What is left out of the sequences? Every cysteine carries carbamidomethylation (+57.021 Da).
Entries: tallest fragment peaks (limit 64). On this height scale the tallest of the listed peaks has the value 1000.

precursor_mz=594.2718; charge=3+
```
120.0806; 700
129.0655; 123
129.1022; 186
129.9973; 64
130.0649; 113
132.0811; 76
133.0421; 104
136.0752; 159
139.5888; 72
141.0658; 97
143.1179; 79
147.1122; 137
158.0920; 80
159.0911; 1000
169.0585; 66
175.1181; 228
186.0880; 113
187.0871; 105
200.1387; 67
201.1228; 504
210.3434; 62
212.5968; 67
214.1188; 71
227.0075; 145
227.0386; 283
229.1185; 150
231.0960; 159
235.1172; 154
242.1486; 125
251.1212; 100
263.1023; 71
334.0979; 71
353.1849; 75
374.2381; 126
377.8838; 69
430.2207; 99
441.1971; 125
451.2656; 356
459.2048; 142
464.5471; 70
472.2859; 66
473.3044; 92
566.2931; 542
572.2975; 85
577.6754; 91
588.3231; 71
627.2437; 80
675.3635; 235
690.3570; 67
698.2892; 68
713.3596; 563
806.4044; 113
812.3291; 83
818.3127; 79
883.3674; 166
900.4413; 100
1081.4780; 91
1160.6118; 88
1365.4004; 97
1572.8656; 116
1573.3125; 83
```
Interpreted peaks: {"y1 +K": 147.1122, "y3 +NL": 374.2381, "y4 +V": 473.3044, "y6 +SD": 675.3635, "y7 +M": 806.4044, "y9 +CD": 1081.4780, "b2 +DL": 229.1185, "b4 +TE": 459.2048, "b5 +I": 572.2975, "y1-H2O": 129.1022, "b4-H2O": 441.1971, "a2": 201.1228, "imm C(cam)": 133.0421}
Proposed peptide: DLTEIQCDMSDVNLK (confidence 99%)
Formula: C72H121N19O29S2
Theoretical neutral mass: 1779.8019 Da
Mass error: -4.7 ppm
Explained intensity: 22%
Source protein: Microtubule-actin cross-linking factor 1, isoforms 1/2/3/4/5 (MACF1, Q9UPN3)
Protein positions: 4431-4445
Organism: Homo sapiens
Residues the ladder does not order: D1-L2, T3-E4, C7-D8, S10-D11, N13-L14

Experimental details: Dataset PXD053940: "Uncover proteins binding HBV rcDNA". Taxonomy: Homo sapiens. Sample conditions: strain: HepG2-NTCP-K7; material: cell extract; time: 5 min; extract: streptavidin bead pull-down, urea elution. Digestion: trypsin. Fragmentation by HCD; spectra measured on Orbitrap Exploris 480.